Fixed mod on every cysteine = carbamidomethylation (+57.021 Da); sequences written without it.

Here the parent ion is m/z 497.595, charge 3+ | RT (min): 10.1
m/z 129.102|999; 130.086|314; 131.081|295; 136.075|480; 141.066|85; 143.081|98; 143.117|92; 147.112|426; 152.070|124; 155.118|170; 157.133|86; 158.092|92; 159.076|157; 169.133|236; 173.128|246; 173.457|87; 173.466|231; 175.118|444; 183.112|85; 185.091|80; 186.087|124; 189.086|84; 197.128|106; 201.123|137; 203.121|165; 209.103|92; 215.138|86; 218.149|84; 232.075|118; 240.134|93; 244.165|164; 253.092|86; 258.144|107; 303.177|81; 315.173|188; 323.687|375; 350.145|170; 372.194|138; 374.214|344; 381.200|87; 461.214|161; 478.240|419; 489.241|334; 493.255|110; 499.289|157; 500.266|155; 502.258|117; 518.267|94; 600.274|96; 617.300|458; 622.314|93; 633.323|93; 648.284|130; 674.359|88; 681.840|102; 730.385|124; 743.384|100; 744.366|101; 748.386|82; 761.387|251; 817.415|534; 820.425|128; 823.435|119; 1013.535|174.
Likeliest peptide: KPDHPVSIQDAQR
Confidence: 0.99
PTMs: none; Chemical formula: C63H103N21O21; Explained intensity: 37%; Bonds covered: 9 of 12; Order not fixed by the main ion series: P2-H4, P5-V6
Ions assigned:
y1-NH3+: 158.092
y1+: 175.118
y2+: 303.177
internal PDH: 350.145
b7-H2O++: 372.194
y3+: 374.214
b7++: 381.200
b4-NH3+: 461.214
b4+: 478.240
y4+: 489.241
b9-NH3++: 493.255
y5-NH3+: 600.274
y5+: 617.300
b6+: 674.359
y12++: 681.840
y6+: 730.385
b7-H2O+: 743.384
b7-NH3+: 744.366
b7+: 761.387
y7+: 817.415
y9+: 1013.535

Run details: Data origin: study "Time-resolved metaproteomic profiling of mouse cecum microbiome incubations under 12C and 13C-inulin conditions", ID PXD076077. Enzyme used for proteolysis: trypsin. Note that the data were acquired on Orbitrap Fusion with HCD fragmentation.